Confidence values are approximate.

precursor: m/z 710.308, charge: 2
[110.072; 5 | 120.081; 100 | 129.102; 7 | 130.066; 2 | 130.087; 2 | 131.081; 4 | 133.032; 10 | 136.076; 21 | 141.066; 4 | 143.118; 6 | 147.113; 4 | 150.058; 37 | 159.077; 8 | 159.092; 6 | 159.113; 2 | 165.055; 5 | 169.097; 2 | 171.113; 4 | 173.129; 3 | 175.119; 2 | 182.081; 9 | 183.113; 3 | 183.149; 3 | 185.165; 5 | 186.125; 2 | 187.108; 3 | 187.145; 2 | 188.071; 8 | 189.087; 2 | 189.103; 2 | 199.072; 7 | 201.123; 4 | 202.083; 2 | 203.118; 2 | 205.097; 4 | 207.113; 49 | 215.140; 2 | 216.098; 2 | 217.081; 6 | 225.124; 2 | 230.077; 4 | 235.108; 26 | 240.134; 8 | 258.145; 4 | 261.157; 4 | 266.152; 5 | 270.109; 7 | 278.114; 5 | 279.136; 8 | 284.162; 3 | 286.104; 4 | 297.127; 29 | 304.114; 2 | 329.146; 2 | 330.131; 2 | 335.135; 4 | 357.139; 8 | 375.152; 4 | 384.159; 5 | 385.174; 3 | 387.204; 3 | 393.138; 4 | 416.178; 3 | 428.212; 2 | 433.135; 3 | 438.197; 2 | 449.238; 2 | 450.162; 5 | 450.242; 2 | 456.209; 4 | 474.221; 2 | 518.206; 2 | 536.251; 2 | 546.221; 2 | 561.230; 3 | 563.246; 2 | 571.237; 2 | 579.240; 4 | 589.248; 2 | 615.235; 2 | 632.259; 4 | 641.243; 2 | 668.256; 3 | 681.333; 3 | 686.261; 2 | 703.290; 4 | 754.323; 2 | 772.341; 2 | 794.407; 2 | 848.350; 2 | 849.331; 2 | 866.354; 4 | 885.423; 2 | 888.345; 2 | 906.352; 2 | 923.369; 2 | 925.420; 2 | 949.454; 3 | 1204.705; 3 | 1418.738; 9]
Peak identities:
| m/z | ion |
|---|---|
| 150.058 | y1 |
| 297.127 | y2 |
| 384.159 | y3 |
| 159.077 | b2 |
| 375.152 | b4 |
| 474.221 | b5 |
| 589.248 | b6 |
| 703.290 | b7 |
| 866.354 | b8 |
| 923.369 | b9 |
| 536.251 | y5-H2O |
| 141.066 | b2-H2O |
| 270.109 | b3-H2O |
| 357.139 | b4-H2O |
| 456.209 | b5-H2O |
| 571.237 | b6-H2O |
| 686.261 | b7-NH3 |
| 848.350 | b8-H2O |
| 849.331 | b8-NH3 |
| 906.352 | b9-NH3 |
| 131.081 | a2 |
| 143.118 | GI-CO internal |
| 159.113 | SV-CO internal |
| 169.097 | SV-H2O internal |
| 171.113 | GI internal |
| 173.129 | IS-CO internal |
| 183.113 | IS-H2O internal |
| 187.108 | SV internal |
| 189.087 | SE-CO internal |
| 199.072 | SE-H2O internal |
| 201.123 | IS internal |
| 202.083 | DN-CO internal |
| 207.113 | SF-CO internal |
| 217.081 | SE internal |
| 230.077 | DN internal |
| 235.108 | SF internal |
| 240.134 | GIS-H2O internal |
| 258.145 | GIS internal |
| 278.114 | NY internal |
| 286.104 | SES-H2O internal |
| 304.114 | SES internal |
| 329.146 | VDN internal |
| 335.135 | NYG internal |
| 393.138 | DNY internal |
| 416.178 | SVDN internal |
| 450.162 | DNYG internal |
| 120.081 | Imm-F |
| 136.076 | Imm-Y |
Peptide candidates:
1) ASESVDNYGISFM	99%
PTMs: none
Explained intensity: 71%
Bond coverage: 10 of 12
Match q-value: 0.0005
Observed mass: 1418.601 Da

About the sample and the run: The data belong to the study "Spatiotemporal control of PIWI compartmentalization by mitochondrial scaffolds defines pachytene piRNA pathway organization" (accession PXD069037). The sample was obtained from Mus musculus. Experimental condition: material: testis; genotype: wild type; time: adult; extract: immunoprecipitate. enzyme=trypsin. These spectra were measured on Q Exactive. Peaks come from MaxQuant's processed lists, in which most multiply charged fragments are given as 1+.